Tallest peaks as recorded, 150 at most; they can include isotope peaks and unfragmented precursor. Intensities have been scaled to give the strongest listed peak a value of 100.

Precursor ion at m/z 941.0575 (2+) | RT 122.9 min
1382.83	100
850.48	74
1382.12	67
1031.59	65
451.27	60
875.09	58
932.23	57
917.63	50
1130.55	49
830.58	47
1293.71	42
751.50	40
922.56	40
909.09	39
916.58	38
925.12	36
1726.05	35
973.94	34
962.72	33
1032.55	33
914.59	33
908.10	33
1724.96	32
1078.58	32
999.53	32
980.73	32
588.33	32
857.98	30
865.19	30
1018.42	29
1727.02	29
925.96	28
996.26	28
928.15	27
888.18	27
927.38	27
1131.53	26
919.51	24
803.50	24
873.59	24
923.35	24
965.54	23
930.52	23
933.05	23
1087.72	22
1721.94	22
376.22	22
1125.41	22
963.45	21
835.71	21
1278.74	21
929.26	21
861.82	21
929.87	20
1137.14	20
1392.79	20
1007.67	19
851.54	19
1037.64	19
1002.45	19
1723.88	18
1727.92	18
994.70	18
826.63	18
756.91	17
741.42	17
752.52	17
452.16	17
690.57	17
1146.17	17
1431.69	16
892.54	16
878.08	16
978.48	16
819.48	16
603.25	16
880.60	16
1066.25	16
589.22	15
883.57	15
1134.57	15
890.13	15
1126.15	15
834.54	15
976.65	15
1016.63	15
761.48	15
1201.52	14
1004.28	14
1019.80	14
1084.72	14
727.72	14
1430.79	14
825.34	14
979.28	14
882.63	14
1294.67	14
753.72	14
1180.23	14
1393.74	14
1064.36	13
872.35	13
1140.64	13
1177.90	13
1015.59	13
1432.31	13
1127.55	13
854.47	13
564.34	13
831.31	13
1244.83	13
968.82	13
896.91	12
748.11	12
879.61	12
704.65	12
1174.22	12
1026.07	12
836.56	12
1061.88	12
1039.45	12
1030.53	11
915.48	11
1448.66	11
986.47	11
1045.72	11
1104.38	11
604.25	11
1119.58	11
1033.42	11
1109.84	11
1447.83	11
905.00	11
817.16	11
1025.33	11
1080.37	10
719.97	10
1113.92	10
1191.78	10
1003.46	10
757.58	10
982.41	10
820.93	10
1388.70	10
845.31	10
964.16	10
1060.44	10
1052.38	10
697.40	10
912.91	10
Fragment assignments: 451.27 y1, 588.33 y2, 751.50 y3, 850.48 y4, 965.54 y5, 1078.58 y6, 1191.78 y7, 1278.74 y8, 1392.79 y9, 376.22 b1, 603.25 b3, 803.50 b5, 916.58 b6, 1031.59 b7, 1130.55 b8, 1293.71 b9, 1430.79 b10, 932.23 prec-H2O 2+, 452.16 y1 M+1, 589.22 y2 M+1, 752.52 y3 M+1, 851.54 y4 M+1, 1032.55 b7 M+1, 1131.53 b8 M+1, 1294.67 b9 M+1, 1393.74 y9 M+1
Peptide matches:
- (+304.21)-ALNSIIDVYHK(+304.21) - 99%
Modifications: a TMTpro tag on the N-terminus and a TMTpro tag on K11
Calculated mass: 1880.1017 Da
Precursor mass error: -0.7 ppm
Matched intensity: 25%
Backbone bonds with an ion: 10 of 10
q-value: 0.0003
Source protein: Protein S100-A8 (S100A8, P05109)
Precursor neutral mass: 1880.100 Da
Residues the ladder does not order: none

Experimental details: Sample origin: Homo sapiens. Conditions of this sample: strain: HEK293A; material: cells; extract: streptavidin pulldown of biotinylated proteins; multiplexed conditions: Galphaq(Q209L)-TurboID, Galphaq(wild type)-TurboID, TurboID-CaaX control. Protein cleavage by trypsin. Spectra were recorded on Orbitrap Fusion using CID fragmentation. Low-resolution MS/MS; allow 0.5 m/z on fragment masses.